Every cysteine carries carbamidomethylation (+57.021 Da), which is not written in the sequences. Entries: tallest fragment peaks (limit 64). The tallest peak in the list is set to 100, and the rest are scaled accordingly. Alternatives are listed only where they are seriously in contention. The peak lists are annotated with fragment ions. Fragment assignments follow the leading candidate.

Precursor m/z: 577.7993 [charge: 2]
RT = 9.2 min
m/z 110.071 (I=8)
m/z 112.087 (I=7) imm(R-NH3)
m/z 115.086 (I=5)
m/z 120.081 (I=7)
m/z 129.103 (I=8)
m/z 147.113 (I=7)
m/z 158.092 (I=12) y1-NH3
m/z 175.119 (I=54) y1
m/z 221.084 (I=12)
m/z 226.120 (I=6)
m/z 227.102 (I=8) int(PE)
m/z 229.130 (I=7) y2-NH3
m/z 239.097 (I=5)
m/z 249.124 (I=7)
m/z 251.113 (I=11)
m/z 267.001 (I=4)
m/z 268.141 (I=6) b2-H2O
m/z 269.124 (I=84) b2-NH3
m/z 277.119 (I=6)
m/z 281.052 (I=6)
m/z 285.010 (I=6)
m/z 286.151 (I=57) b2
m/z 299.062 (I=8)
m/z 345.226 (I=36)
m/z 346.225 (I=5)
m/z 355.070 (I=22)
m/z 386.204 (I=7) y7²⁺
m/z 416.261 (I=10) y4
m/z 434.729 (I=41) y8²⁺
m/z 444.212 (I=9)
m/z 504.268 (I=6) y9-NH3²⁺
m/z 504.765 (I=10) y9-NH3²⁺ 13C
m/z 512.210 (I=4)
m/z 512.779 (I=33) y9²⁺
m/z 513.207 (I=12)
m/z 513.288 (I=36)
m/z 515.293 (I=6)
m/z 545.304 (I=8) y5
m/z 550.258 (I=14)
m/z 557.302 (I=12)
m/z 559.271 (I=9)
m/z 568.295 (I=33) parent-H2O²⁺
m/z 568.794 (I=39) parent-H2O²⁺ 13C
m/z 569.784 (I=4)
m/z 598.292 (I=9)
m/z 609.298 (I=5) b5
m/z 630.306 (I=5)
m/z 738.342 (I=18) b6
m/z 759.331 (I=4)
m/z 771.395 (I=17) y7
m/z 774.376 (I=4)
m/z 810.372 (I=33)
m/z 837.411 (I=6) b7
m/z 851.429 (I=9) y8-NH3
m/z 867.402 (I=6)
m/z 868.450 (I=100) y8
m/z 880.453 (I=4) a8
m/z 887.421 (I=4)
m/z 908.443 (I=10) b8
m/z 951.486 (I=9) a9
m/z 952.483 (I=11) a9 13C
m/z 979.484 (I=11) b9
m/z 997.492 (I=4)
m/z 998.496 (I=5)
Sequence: ERPPEEVAAR at M+1, 0.90
Mods: none
Chemical formula: C48H80N16O17
Matched intensity: 64%
Bond coverage: 8 of 9
Measured neutral mass: 1153.584 Da (M+1 peak)
Residues whose order the peaks leave open: P4-E5
Likely co-fragmented peptide: ERPSQPDGLR (2+), giving y3 345.23, y5 557.30, b5 598.29, b7 810.37

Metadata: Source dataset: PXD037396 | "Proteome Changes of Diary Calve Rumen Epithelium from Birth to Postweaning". The sample material stems from Bos taurus. Experimental condition: strain: Holstein; material: rumen epithelium. The proteins underwent trypsin digestion. Fragmentation: HCD; instrument: Q Exactive HF.